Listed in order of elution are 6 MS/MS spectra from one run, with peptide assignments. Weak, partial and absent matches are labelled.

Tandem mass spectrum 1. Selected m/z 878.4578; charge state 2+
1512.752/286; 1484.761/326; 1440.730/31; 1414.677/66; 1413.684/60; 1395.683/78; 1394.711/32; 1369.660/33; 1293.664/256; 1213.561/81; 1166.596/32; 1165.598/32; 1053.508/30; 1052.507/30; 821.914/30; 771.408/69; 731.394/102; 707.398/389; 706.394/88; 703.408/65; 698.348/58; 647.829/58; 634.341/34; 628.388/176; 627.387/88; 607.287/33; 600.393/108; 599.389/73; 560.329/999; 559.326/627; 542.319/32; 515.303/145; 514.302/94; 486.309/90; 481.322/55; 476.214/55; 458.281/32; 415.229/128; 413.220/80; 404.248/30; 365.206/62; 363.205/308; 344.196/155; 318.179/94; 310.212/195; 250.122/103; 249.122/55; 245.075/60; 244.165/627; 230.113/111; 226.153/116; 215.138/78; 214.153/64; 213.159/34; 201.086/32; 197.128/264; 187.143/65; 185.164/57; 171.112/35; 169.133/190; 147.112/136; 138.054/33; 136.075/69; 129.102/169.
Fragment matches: 147.112 y1 +K | 244.165 y2 +P | 1293.664 y13 | 1394.711 y14 +T | 821.914 y16²⁺ +TF | 215.138 b2 +IT | 1213.561 b12 | 1413.684 b14 +VT | 1512.752 b15 +V | 129.102 y1-H2O | 226.153 y2-H2O | 197.128 b2-H2O | 344.196 b3-H2O | 1395.683 b14-H2O | 187.143 a2 | 1484.761 a15 | 1414.677 b14+i
Ranking: {"ITFTPSSGIASEVTVPK plus a sodium ion in place of a proton (+21.982 Da), site not determined": 0.90}

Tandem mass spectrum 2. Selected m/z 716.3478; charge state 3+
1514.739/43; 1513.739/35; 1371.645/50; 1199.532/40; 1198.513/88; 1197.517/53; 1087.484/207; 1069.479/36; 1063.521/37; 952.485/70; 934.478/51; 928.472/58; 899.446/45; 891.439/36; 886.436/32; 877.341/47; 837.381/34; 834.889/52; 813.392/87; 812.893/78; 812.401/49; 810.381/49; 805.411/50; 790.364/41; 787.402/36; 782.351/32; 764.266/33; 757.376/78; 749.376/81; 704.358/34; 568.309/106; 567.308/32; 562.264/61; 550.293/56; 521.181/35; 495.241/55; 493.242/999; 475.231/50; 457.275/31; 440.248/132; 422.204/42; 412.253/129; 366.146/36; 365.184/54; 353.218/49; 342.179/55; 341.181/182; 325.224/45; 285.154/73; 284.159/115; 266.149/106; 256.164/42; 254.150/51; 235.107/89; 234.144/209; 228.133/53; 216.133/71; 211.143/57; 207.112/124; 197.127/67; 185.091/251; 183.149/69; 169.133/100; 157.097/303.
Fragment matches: 234.144 y2 +SK | 365.184 y3 +M | 422.204 y4 +G | 493.242 y5 +A | 790.364 y14²⁺ | 185.091 b2 +SP | 284.159 b3 +V | 341.181 b4 +G | 440.248 b5 +V | 568.309 b6 +Q | 216.133 y2-H2O | 475.231 y5-H2O | 266.149 b3-H2O | 550.293 b6-H2O | 157.097 a2 | 256.164 a3 | 412.253 a5 | 169.133 int(PV-CO) | 183.149 int(PI-CO) | 197.127 int(PV) | 211.143 int(PI) | 228.133 int(VQ) | 254.150 int(PVG) | 285.154 int(GVQ) | 353.218 int(PVGV) | 521.181 int(HTFC[Dioxidation]) | 567.308 int(PILNE)
Ranking: {"SPVGVQPILNEHTFC[Dioxidation]AGMSK": 0.35}

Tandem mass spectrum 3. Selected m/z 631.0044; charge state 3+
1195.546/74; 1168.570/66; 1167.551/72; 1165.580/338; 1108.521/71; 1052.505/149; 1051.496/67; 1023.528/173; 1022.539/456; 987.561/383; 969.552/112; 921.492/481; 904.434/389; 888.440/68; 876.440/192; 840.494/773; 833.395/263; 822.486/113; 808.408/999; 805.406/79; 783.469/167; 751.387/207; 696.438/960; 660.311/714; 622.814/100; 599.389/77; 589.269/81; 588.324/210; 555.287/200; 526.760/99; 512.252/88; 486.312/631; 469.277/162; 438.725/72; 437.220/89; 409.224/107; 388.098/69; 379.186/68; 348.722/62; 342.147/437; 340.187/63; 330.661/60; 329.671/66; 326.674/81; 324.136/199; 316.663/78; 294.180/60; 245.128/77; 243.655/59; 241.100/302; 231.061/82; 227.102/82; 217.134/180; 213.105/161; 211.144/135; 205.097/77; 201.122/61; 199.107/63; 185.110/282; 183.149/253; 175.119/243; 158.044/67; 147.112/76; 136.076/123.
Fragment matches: 175.119 y1 +R | 243.655 y4²⁺ +PTL | 599.389 y5 +I | 696.438 y6 +P | 348.722 y6²⁺ | 783.469 y7 +S | 840.494 y8 +G | 987.561 y9 +F | 660.311 b5 | 330.661 b5²⁺ | 379.186 b6²⁺ +P | 904.434 b7 +F | 1051.496 b8 +F | 1108.521 b9 +G | 1195.546 b10 +S | 469.277 y4-NH3 | 822.486 y8-H2O | 969.552 y9-H2O | 808.408 y14-H2O²⁺ | 589.269 b10-H2O²⁺ | 876.440 a7 | 183.149 int(PI-CO) | 199.107 int(PT) | 205.097 int(FG) | 211.144 int(PI) | 217.134 int(PF-CO) | 245.128 int(PF)
Ranking: {"TRLDC[Propionamide]PFFGSPIPTLR": 0.70}

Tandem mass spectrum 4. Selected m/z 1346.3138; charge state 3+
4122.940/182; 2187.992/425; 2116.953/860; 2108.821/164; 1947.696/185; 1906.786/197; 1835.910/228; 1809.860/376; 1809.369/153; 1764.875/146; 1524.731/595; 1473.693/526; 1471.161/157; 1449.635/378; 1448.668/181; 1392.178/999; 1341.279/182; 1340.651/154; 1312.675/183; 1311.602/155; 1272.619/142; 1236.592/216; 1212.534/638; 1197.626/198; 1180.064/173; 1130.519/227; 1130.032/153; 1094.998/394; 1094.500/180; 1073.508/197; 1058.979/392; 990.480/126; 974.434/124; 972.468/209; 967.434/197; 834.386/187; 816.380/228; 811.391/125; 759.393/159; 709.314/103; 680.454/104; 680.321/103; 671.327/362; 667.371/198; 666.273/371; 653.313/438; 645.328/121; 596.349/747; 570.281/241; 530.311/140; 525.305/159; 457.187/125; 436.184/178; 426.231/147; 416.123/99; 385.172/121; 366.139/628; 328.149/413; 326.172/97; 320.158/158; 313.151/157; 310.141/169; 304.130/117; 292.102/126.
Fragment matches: 436.184 y3 +C[Propionamide]DK | 666.273 y5 +TE | 967.434 y8 +TSI | 1212.534 y11 +SSA | 1311.602 y12 +V | 1448.668 y13 +H | 2116.953 y19 | 1058.979 y19²⁺ | 2187.992 y20 +A | 1094.500 y20²⁺ | 1130.032 y21²⁺ +A | 1392.178 y26²⁺ | 1473.693 y27²⁺ +Y | 320.158 b3 +VYG | 990.480 b9 | 972.468 b9-H2O | 1073.508 b10-H2O | 313.151 int(PTN) | 328.149 int(TPE) | 385.172 int(GTPE) | 426.231 int(PTNI) | 457.187 int(PETE) | 1094.998 y20²⁺+i
Ranking: {"VYGTPETELTYPTNIVAAPLAEEEHVSSATSITEC[Propionamide]DK": 0.40}

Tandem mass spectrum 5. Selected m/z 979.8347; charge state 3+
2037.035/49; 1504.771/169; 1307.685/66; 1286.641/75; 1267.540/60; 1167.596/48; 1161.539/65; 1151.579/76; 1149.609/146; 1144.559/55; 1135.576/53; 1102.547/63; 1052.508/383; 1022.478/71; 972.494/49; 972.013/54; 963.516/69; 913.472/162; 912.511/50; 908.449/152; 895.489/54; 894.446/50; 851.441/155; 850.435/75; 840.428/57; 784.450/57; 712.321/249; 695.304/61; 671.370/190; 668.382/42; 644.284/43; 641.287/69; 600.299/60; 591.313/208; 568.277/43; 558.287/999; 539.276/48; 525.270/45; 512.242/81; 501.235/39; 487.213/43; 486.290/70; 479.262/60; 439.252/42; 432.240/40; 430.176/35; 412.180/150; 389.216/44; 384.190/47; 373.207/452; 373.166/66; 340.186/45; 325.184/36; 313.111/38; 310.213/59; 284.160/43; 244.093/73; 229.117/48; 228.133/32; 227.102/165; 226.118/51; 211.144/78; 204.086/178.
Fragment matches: 558.287 y5 | 671.370 y6 +L | 784.450 y7 +L | 912.511 y8 +Q | 384.190 b4 | 512.242 b5 +Q | 641.287 b6 +E | 712.321 b7 +A | 908.449 b9 +PV | 1022.478 b10 +N | 1135.576 b11 +I | 373.166 y3-NH3 | 895.489 y8-NH3 | 695.304 b7-NH3 | 412.180 int(PAQD)
Ranking: {"SPQAQEAPVNIDEGLTGCTIQLLPAQDK selected as M+1": 0.90}
Formula: C125H206N34O45S | Calculated mass: 2935.4597 Da

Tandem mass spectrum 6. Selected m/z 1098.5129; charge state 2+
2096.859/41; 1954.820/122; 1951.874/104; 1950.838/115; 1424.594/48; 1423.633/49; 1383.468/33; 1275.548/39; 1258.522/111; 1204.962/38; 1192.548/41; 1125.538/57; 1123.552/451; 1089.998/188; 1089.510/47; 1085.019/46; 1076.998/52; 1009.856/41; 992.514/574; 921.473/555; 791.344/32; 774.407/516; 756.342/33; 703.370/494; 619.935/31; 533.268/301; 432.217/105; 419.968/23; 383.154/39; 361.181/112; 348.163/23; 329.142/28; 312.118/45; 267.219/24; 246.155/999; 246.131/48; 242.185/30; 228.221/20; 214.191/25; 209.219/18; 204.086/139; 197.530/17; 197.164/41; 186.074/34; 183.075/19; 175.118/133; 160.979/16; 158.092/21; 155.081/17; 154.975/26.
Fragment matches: 175.118 y1 +R | 246.155 y2 +A | 361.181 y3 +D | 432.217 y4 +A | 533.268 y5 +T | 703.370 y7 +GL | 774.407 y8 +A | 921.473 y9 +F | 992.514 y10 +A | 1954.820 y19 | 242.185 b2 +KI | 1275.548 b12 | 158.092 y1-NH3 | 1258.522 b12-NH3 | 214.191 a2 | 1089.510 prec-H2O²⁺ | 1089.998 prec-NH3²⁺ | 329.142 int(DNV)
Ranking: {"KICALD[Dehydrated]DNVCM[Oxidation]AFAGLTADAR": 0.40, "KICALDD[Dehydrated]NVCM[Oxidation]AFAGLTADAR": 0.40}
The peaks do not settle the modification site.

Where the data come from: Sample species: Homo sapiens. Sample details: material: brain tissue, Brodmann area 39; extract: sarkosyl-insoluble fraction; clinical group: progressive supranuclear palsy. For digestion, trypsin was used. The instrument was Q Exactive HF, and the fragmentation method was HCD.